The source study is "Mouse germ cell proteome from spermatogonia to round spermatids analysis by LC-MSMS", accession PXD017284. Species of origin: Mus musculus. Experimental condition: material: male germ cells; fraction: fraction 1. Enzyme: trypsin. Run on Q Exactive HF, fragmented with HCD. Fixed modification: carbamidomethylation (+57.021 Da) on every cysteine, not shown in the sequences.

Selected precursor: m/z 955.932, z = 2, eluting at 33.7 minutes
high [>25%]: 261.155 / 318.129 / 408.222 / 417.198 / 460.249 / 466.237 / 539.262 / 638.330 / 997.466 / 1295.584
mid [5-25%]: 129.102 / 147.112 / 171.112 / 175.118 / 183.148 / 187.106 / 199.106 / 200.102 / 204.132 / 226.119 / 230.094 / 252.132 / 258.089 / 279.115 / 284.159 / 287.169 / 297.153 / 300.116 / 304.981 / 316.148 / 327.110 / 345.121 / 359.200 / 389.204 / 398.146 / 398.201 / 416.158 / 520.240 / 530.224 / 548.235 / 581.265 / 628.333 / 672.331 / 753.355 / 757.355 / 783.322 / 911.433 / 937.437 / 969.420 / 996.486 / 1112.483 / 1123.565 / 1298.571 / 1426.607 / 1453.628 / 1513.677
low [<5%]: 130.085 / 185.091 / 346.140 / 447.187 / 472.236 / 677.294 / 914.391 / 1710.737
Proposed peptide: TPAQSGAWDPNNPN[+0.9840]TPSR
Estimated probability: 98%
Not ruled out: none in contention
Mods: deamidation on N14
Matched intensity: 25%
Backbone bonds with an ion: 10 of 17
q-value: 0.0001
Observed mass: 1909.849 Da
Ions assigned: 171.112: a2; 175.118: y1; 199.106: b2; 252.132: b3-H2O; 297.153: internal PAQ; 359.200: y3; 398.201: b4; 460.249: y4; 548.235: y10-NH3 2+; 672.331: y6; 914.391: b9; 997.466: y9; 1112.483: y10; 1298.571: y11; 1426.607: y13; 1513.677: y14